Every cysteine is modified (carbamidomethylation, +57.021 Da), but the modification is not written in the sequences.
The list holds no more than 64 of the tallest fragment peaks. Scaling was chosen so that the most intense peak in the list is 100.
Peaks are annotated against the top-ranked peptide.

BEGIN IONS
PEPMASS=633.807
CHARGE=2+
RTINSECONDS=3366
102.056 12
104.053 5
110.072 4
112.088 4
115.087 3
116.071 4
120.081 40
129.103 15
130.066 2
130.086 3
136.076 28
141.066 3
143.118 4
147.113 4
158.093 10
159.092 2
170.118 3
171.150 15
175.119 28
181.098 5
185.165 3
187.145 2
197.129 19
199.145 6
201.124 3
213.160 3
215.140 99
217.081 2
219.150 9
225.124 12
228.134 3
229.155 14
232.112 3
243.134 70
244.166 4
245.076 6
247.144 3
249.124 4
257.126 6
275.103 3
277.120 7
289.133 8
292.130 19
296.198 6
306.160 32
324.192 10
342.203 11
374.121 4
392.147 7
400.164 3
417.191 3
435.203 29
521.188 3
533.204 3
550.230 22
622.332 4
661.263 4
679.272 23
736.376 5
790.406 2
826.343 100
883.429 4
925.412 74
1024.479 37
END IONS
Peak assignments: 175.12 [y1]; 306.16 [y2]; 435.20 [y3]; 550.23 [y4]; 679.27 [y5]; 826.34 [y6]; 925.41 [y7]; 1024.48 [y8]; 243.13 [b2]; 342.20 [b3]; 158.09 [y1-17]; 289.13 [y2-17]; 417.19 [y3-18]; 533.20 [y4-17]; 661.26 [y5-18]; 225.12 [b2-18]; 324.19 [b3-18]; 102.06 [a1]; 215.14 [a2]; 171.15 [int(VV-28)]; 185.17 [int(LV-28)]; 199.15 [int(VV)]; 213.16 [int(LV)]; 217.08 [int(ED-28)]; 219.15 [int(VF-28)]; 245.08 [int(ED)]; 247.14 [int(VF)]; 249.12 [int(FE-28)]; 277.12 [int(FE)]; 374.12 [int(EDE)]; 392.15 [int(FED)]; 521.19 [int(FEDE)]; 104.05 [imm(M)]; 112.09 [imm(R-17)]; 120.08 [imm(F)]
Ranking: {"ELVVFEDEMR": "99%"}
Mods: none | Explained intensity: 80% | Protein: Sulfide dehydrogenase subunit beta (sudB, A0A0B7GTU7) | Position in protein: 138-147 | Measured neutral mass: 1265.599 Da

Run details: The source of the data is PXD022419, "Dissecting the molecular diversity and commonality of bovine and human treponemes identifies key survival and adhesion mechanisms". Conditions of this sample: material: cell pellet. Digestion enzyme: trypsin. Instrument for these spectra: Q Exactive.